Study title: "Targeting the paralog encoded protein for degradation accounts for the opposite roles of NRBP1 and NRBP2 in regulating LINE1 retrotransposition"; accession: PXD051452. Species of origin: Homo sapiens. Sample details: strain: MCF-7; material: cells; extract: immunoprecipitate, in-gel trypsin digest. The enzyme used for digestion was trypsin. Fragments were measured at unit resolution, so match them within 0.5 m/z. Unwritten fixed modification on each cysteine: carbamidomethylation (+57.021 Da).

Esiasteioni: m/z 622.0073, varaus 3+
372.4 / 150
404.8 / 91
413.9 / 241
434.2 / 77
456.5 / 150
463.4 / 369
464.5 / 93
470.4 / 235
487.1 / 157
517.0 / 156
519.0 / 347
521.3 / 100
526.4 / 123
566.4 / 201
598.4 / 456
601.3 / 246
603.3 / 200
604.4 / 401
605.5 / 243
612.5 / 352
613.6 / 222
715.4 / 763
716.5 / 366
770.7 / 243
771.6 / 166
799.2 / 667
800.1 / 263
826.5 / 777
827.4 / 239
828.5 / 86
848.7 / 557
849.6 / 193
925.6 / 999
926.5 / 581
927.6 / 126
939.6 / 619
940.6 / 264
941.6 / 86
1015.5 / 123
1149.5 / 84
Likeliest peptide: APVGPVTM[Oxidation]GLPLPMDPKK (0.99)
Modified residues: oxidation on M8
Molecular formula: C84H142N20O23S2
Monoisotopic mass: 1862.9998 Da
Mass error: +0.1 ppm
Bond coverage: 11 of 17
Order taken from the database: P5-V6, T7-G9, P13-M14, P16-K18
Peaks accounted for:
* 372.4 = y3
* 404.8 = b9-H2O²⁺
* 413.9 = b9²⁺
* 463.4 = y8²⁺
* 470.4 = b10²⁺
* 487.1 = y4
* 519.0 = b11²⁺
* 521.3 = b6
* 566.4 = y16³⁺ or b12-H2O²⁺
* 598.4 = y17³⁺
* 601.3 = y5-NH3
* 604.4 = b7-H2O
* 715.4 = y6
* 716.5 = y6 isotope
* 770.7 = y14²⁺
* 799.2 = y15²⁺
* 826.5 = b9
* 827.4 = b9 isotope
* 848.7 = y16²⁺
* 925.6 = y8
* 926.5 = y8 isotope
* 939.6 = b10
* 940.6 = b10 isotope
* 1149.5 = b12